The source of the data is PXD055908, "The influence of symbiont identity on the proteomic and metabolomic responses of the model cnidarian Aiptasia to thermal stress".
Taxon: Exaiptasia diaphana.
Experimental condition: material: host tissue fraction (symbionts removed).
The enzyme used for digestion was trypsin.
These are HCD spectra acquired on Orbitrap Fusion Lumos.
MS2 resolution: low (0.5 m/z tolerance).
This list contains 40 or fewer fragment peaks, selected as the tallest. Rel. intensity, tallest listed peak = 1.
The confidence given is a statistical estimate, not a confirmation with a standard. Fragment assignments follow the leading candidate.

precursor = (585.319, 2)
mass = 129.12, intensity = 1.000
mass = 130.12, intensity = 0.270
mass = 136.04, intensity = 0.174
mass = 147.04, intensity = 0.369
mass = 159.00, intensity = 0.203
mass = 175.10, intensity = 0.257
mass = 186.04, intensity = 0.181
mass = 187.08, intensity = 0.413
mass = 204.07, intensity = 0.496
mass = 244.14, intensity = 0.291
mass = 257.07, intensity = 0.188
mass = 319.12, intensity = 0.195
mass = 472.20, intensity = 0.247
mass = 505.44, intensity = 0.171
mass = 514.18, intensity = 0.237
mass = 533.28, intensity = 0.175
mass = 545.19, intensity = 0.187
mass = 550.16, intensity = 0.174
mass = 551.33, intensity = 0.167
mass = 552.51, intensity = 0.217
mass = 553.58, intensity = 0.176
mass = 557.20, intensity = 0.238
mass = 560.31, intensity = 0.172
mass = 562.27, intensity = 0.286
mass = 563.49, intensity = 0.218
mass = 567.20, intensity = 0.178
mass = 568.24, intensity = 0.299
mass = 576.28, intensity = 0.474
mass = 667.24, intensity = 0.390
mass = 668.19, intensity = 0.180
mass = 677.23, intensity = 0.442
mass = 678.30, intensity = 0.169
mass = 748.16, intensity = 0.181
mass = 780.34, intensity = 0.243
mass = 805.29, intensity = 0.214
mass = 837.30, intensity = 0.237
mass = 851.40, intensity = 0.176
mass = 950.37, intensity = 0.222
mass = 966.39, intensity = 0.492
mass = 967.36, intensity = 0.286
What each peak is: y1-H2O+ (129.12), y2+ (204.07), b8+ (966.39), precursor-H2O++ (576.28), y2-NH3+ (187.08), b5+ (667.24), y1+ (147.04), b8+ M+1 (967.36), b6+ (780.34), y3+ (319.12), a1+ or y2-H2O+ (186.04), b5+ M+1 (668.19), b7+ (851.40)
First choice: (+57.02)-RPLQDIADGK
Assignment confidence: about even
Alternatives: RPLQD(+57.02)IADGK (less likely)
Precursor neutral mass: 1168.623 Da